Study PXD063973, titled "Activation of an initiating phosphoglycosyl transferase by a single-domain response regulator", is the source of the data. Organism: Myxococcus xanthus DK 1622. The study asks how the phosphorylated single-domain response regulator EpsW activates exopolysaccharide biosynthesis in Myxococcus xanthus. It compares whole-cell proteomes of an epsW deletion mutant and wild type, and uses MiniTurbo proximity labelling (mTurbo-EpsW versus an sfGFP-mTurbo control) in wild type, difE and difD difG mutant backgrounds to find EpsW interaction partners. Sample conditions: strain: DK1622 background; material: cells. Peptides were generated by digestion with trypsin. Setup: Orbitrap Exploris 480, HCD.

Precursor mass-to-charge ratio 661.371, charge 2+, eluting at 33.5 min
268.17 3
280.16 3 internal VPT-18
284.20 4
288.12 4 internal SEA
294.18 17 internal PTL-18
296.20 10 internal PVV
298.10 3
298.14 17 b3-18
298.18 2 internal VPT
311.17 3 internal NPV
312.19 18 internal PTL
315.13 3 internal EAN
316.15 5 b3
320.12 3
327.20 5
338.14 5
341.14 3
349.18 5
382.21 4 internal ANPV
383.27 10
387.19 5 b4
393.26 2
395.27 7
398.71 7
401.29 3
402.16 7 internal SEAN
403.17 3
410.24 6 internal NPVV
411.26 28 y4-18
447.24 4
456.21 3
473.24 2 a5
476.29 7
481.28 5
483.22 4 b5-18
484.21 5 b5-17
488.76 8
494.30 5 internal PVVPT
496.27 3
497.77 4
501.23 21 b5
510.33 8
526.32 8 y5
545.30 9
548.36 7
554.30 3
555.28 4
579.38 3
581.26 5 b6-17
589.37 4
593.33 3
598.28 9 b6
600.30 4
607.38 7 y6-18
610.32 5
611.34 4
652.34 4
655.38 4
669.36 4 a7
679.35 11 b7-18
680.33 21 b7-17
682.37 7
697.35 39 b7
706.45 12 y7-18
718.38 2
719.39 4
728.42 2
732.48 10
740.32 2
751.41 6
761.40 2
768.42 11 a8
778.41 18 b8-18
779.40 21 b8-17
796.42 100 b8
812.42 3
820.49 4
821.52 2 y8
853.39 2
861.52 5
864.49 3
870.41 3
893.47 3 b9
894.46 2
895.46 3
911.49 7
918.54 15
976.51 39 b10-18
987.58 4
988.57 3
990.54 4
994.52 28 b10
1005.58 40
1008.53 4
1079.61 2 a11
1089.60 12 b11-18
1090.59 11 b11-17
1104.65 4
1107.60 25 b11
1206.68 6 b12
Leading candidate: VSEANPVVPTLVP
Probability: 99%
Formula: C60H100N14O19 | Explained intensity: 66% | Protein: NADH-quinone oxidoreductase subunit C (nuoC, Q1D8S6) | Organism: Myxococcus xanthus | Measured neutral mass: 1320.727 Da | Termini: one end was not made by the enzyme | Residues whose order the peaks leave open: V1-E3